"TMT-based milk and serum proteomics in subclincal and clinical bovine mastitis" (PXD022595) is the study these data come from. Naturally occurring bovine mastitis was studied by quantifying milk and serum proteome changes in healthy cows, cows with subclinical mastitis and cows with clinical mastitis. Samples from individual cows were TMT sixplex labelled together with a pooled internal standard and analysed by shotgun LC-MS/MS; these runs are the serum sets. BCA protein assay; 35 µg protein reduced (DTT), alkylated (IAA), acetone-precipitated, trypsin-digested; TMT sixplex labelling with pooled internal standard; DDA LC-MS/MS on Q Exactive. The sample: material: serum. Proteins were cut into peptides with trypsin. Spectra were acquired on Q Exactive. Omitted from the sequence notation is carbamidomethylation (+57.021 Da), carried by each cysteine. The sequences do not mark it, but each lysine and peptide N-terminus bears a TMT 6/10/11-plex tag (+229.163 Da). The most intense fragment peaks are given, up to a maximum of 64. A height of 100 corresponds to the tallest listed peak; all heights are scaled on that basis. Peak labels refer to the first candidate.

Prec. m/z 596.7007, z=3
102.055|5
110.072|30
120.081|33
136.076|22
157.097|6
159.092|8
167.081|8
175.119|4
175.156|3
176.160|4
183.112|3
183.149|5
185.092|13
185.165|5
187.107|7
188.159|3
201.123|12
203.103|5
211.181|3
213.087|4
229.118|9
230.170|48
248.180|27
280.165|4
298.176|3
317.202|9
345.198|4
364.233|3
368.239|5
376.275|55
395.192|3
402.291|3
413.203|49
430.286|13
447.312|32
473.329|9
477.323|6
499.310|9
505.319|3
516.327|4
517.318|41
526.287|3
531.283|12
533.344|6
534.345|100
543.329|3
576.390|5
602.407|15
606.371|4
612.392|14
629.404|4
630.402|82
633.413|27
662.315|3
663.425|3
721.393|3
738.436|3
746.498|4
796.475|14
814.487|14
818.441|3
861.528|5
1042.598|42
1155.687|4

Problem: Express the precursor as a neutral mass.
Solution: M = (m/z − 1.00728) × 3 = 1787.080 Da.

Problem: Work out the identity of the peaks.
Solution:
376.28: y1+ +K
447.31: y2+ +A
534.35: y3+ +S
633.41: y4+ +V
746.50: y5+ +L
861.53: y6+ +D
317.20: b1+ +S
430.29: b2+ +I
517.32: b3+ +S
630.40: b4+ +L
814.49: b6+ +PS
1042.60: b8+ +LD
1155.69: b9+ +L
499.31: b3-H2O+
612.39: b4-H2O+
796.48: b6-H2O+
402.29: a2+
602.41: a4+
157.10: int. PS-CO
167.08: int. PS-H2O
183.11: int. IS-H2O
185.09: int. PS
187.11: int. VS
201.12: int. IS
229.12: int. LD
280.17: int. SLP-H2O
298.18: int. SLP
413.20: int. PSLD
526.29: int. PSLDL
230.17: intact tag

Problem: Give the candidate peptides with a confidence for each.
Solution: SISLPSLDLVSAK
Estimated confidence: very high

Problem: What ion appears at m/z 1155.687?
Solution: The ion observed at m/z 1155.687 is b9+. It represents the first 9 residues (SISLPSLDL), charge 1+.

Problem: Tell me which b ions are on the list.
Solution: b1, b2, b3, b4, b6, b8 and b9.